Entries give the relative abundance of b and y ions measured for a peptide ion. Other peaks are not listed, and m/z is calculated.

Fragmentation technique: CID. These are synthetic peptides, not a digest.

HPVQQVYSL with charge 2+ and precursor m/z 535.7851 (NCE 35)
219.134|39.0 (y2)
235.119|2.0 (b2)
334.187|2.0 (b3)
345.190|3.0 (b6(2+))
382.197|36.0 (y3)
426.722|21.0 (b7(2+))
462.246|17.0 (b4)
470.238|100.0 (b8(2+))
481.266|7.0 (y4)
590.305|8.0 (b5)
609.324|3.0 (y5)
689.373|56.0 (b6)
737.383|2.0 (y6)
836.451|1.0 (y7)
852.436|81.0 (b7)
939.468|15.0 (b8)

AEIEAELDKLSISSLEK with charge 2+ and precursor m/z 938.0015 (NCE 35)
276.155|3.0 (y2)
314.171|8.0 (b3)
389.239|10.0 (y3)
443.214|13.0 (b4)
476.271|15.0 (y4)
514.251|8.0 (b5)
556.795|2.0 (b10(2+))
563.304|42.0 (y5)
600.311|3.0 (b11(2+))
616.858|6.0 (y11(2+))
643.293|25.0 (b6)
656.853|2.0 (b12(2+))
676.388|24.0 (y6)
681.380|5.0 (y12(2+))
700.369|2.0 (b13(2+))
716.898|48.0 (y13(2+))
743.885|2.0 (b14(2+))
756.377|19.0 (b7)
763.420|83.0 (y7)
781.420|35.0 (y14(2+))
800.427|2.0 (b15(2+))
837.962|100.0 (y15(2+))
864.949|3.0 (b16(2+))
871.404|26.0 (b8)
876.504|66.0 (y8)
902.483|9.0 (y16(2+))
999.499|12.0 (b9)
1004.599|73.0 (y9)
1112.583|48.0 (b10)
1119.626|74.0 (y10)
1199.615|23.0 (b11)
1232.710|71.0 (y11)
1312.699|19.0 (b12)
1361.752|41.0 (y12)
1399.731|8.0 (b13)
1432.789|42.0 (y13)
1486.764|3.0 (b14)
1561.832|15.0 (y14)
1599.848|8.0 (b15)
1674.916|2.0 (y15)
1728.890|12.0 (b16)

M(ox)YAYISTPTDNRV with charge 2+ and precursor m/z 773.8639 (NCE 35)
311.106|15.0 (b2)
382.143|27.0 (b3)
388.230|7.0 (y3)
503.257|4.0 (y4)
545.206|25.0 (b4)
604.305|1.0 (y5)
658.291|49.0 (b5)
700.346|2.0 (y12(2+))
701.358|89.0 (y6)
715.324|22.0 (b12(2+))
745.323|16.0 (b6)
802.405|34.0 (y7)
846.370|17.0 (b7)
889.437|100.0 (y8)
1002.521|52.0 (y9)
1044.471|3.0 (b9)
1159.498|5.0 (b10)
1165.585|40.0 (y10)
1236.622|14.0 (y11)
1273.541|1.0 (b11)

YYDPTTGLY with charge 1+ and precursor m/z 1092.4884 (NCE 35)
442.161|3.0 (b3)
640.261|2.0 (b5)
651.335|26.0 (y6)
741.309|11.0 (b6)
766.362|11.0 (y7)
798.330|11.0 (b7)
911.415|100.0 (b8)

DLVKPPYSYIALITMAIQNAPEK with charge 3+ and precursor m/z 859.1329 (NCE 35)
328.187|3.0 (b3)
373.208|33.0 (y3)
407.229|3.0 (b7(2+))
444.245|15.0 (y4)
456.282|2.0 (b4)
532.277|2.0 (b9(2+))
551.782|1.0 (y10(2+))
553.334|1.0 (b5)
558.288|10.0 (y5)
588.819|3.0 (b10(2+))
608.324|3.0 (y11(2+))
624.337|12.0 (b11(2+))
650.387|2.0 (b6)
664.866|3.0 (y12(2+))
680.879|13.0 (b12(2+))
686.347|9.0 (y6)
700.384|2.0 (y13(2+))
737.421|8.0 (b13(2+))
756.926|2.0 (y14(2+))
787.945|10.0 (b14(2+))
799.431|14.0 (y7)
813.451|5.0 (b7)
838.458|5.0 (y15(2+))
853.465|1.0 (b15(2+))
870.468|11.0 (y8)
881.974|9.0 (y16(2+))
888.984|10.0 (b16(2+))
900.483|2.0 (b8)
945.526|19.0 (b17(2+))
1001.508|10.0 (y9)
1009.555|12.0 (b18(2+))
1012.032|2.0 (y18(2+))
1060.558|8.0 (y19(2+))
1063.546|3.0 (b9)
1066.577|7.0 (b19(2+))
1102.095|39.0 (b20(2+))
1102.556|100.0 (y10)
1124.606|3.0 (y20(2+))
1150.622|7.0 (b21(2+))
1174.140|2.0 (y21(2+))
1176.630|5.0 (b10)
1215.143|12.0 (b22(2+))
1215.640|16.0 (y11)
1247.667|4.0 (b11)
1328.724|1.0 (y12)
1360.751|4.0 (b12)
1473.835|2.0 (b13)
1574.883|1.0 (b14)

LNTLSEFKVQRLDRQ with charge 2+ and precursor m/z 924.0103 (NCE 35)
303.178|20.5 (y2)
329.182|4.1 (b3)
418.204|2.7 (y3)
442.266|1.4 (b4)
529.298|2.7 (b5)
531.289|6.8 (y4)
595.344|37.0 (y9(2+))
659.865|2.7 (y10(2+))
703.381|4.1 (y11(2+))
715.412|2.7 (b12(2+))
759.923|6.8 (y12(2+))
772.925|5.5 (b13(2+))
805.409|2.7 (b7)
810.447|15.1 (y13(2+))
815.448|4.1 (y6)
850.976|100.0 (b14(2+))
867.468|13.7 (y14(2+))
1032.572|4.1 (b9)
1042.612|2.7 (y8)
1189.680|6.8 (y9)
1316.732|11.0 (b11)
1429.816|2.7 (b12)
1544.843|65.8 (b13)

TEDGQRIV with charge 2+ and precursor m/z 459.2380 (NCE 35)
231.170|43.0 (y2)
344.193|5.0 (y6(2+))
346.124|10.0 (b3)
387.271|18.0 (y3)
400.698|30.0 (b7(2+))
403.146|1.0 (b4)
408.714|5.0 (y7(2+))
515.330|4.0 (y4)
531.205|2.0 (b5)
572.352|17.0 (y5)
687.378|100.0 (y6)
800.390|8.0 (b7)

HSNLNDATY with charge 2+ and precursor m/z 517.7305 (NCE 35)
182.081|39.0 (y1)
283.129|31.0 (y2)
283.638|3.0 (b5(2+))
354.166|2.0 (y3)
376.670|4.0 (b7(2+))
427.194|54.0 (b8(2+))
452.225|4.0 (b4)
469.193|3.0 (y4)
566.268|5.0 (b5)
583.236|3.0 (y5)
681.295|5.0 (b6)
752.332|42.0 (b7)
853.380|100.0 (b8)

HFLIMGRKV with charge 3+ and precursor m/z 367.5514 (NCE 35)
118.086|6.7 (y1)
143.071|6.7 (b2(2+))
199.613|6.7 (b3(2+))
201.645|3.3 (y3(2+))
230.156|3.3 (y4(2+))
246.181|5.0 (y2)
256.155|3.3 (b4(2+))
285.135|31.7 (b2)
295.676|61.7 (y5(2+))
321.675|13.3 (b5(2+))
350.186|63.3 (b6(2+))
352.218|43.3 (y6(2+))
398.219|60.0 (b3)
402.282|15.0 (y3)
408.760|20.0 (y7(2+))
428.237|5.0 (b7(2+))
459.304|100.0 (y4)
482.294|75.0 (y8(2+))
492.284|30.0 (b8(2+))
511.303|96.7 (b4)
590.344|53.3 (y5)
699.365|3.3 (b6)
703.428|6.7 (y6)

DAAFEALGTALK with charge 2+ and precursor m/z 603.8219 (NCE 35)
187.071|13.0 (b2)
258.108|36.0 (b3)
260.197|9.0 (y2)
331.234|15.0 (y3)
401.737|1.0 (y8(2+))
405.177|24.0 (b4)
432.282|35.0 (y4)
475.271|8.0 (y9(2+))
489.303|100.0 (y5)
510.790|23.0 (y10(2+))
534.219|26.0 (b5)
546.308|2.0 (y11(2+))
673.424|53.0 (y7)
718.341|66.0 (b7)
775.362|27.0 (b8)
802.467|85.0 (y8)
876.410|14.0 (b9)
947.447|8.0 (b10)
949.535|71.0 (y9)
1020.572|23.0 (y10)
1060.531|30.0 (b11)

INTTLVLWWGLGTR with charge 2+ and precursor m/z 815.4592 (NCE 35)
276.167|11.5 (y2)
333.188|19.2 (y3)
430.230|7.7 (b4)
446.272|23.1 (y4)
503.294|73.1 (y5)
543.314|15.4 (b5)
544.306|11.5 (y9(2+))
600.848|3.8 (y10(2+))
642.382|26.9 (b6)
651.372|15.4 (y11(2+))
689.373|80.8 (y6)
701.896|15.4 (y12(2+))
755.466|46.1 (b7)
758.917|38.5 (y13(2+))
875.452|100.0 (y7)
941.545|34.6 (b8)
988.536|76.9 (y8)
1087.605|50.0 (y9)
1127.625|46.1 (b9)
1184.646|19.2 (b10)
1200.689|11.5 (y10)
1297.730|19.2 (b11)
1301.736|3.8 (y11)
1354.752|15.4 (b12)
1455.799|11.5 (b13)

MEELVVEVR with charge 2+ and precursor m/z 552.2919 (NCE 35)
175.119|5.0 (y1)
261.090|33.0 (b2)
274.187|15.0 (y2)
357.729|1.0 (y6(2+))
390.133|29.0 (b3)
403.230|34.0 (y3)
422.250|7.0 (y7(2+))
486.772|3.0 (y8(2+))
502.298|100.0 (y4)
503.217|60.0 (b4)
601.367|68.0 (y5)
602.285|63.0 (b5)
701.354|19.0 (b6)
714.451|36.0 (y6)
830.396|9.0 (b7)
843.493|76.0 (y7)
929.465|7.0 (b8)
972.536|11.0 (y8)

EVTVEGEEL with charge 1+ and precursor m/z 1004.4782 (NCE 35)
330.166|5.4 (b3)
429.234|4.3 (b4)
558.277|28.3 (b5)
576.251|37.0 (y5)
615.298|7.6 (b6)
675.320|21.7 (y6)
744.341|52.2 (b7)
776.367|27.2 (y7)
873.384|100.0 (b8)